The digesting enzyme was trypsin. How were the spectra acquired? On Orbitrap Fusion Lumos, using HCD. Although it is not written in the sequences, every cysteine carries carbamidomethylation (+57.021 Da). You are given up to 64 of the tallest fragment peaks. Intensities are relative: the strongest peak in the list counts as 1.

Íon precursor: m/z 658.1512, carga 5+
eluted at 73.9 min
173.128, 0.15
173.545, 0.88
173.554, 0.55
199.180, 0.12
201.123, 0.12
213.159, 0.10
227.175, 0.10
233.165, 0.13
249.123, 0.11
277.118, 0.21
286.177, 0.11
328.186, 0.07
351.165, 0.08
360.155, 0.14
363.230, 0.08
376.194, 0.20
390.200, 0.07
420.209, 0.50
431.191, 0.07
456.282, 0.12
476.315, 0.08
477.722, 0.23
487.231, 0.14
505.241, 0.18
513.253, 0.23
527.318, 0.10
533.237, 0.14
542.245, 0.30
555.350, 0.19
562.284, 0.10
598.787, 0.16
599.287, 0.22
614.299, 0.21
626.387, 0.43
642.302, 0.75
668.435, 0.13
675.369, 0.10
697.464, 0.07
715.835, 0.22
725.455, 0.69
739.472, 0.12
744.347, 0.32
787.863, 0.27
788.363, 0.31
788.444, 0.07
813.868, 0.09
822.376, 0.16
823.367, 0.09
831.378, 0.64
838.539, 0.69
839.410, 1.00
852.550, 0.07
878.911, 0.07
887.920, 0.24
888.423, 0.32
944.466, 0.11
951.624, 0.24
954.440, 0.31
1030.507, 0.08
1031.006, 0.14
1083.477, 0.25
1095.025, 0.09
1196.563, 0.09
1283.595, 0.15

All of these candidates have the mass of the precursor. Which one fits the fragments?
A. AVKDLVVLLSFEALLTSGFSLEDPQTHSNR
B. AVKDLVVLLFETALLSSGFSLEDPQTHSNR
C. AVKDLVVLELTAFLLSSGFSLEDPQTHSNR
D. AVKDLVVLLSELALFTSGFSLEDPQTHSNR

Choice B, AVKDLVVLLFETALLSSGFSLEDPQTHSNR. b and y ion matches: 23 for A, 28 for B, 24 for C and 23 for D.

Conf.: 0.99
Explained peaks: internal-LS-CO at 173.13; internal-LL-CO at 199.18; internal-LS at 201.12; internal-LV at 213.16; internal-LL at 227.18; internal-FE-CO at 249.12; internal-FE at 277.12; internal-TAL at 286.18; internal-DLV at 328.19; b7++ at 363.23; y3 at 376.19; internal-LFE at 390.20; y7++ at 420.21; internal-VKDL at 456.28; b9++ at 476.32; y8++ at 477.72; y4 at 513.25; b5 at 527.32; y9-H2O++ at 533.24; y9++ at 542.25; y10++ at 598.79; y10++ 13C at 599.29; y5 at 614.30; b6 at 626.39; y11++ at 642.30; a7 at 697.46; y12++ at 715.84; b7 at 725.46; y13++ at 744.35; y14++ at 787.86; y14++ 13C at 788.36; y7-NH3 at 822.38; y15++ at 831.38; b8 at 838.54; y7 at 839.41; y16-H2O++ at 878.91; y16++ at 887.92; y16++ 13C at 888.42; y17++ at 944.47; b9 at 951.62; y8 at 954.44; y19++ at 1030.51; y19++ 13C at 1031.01; y9 at 1083.48; y20++ at 1095.03; y10 at 1196.56; y11 at 1283.60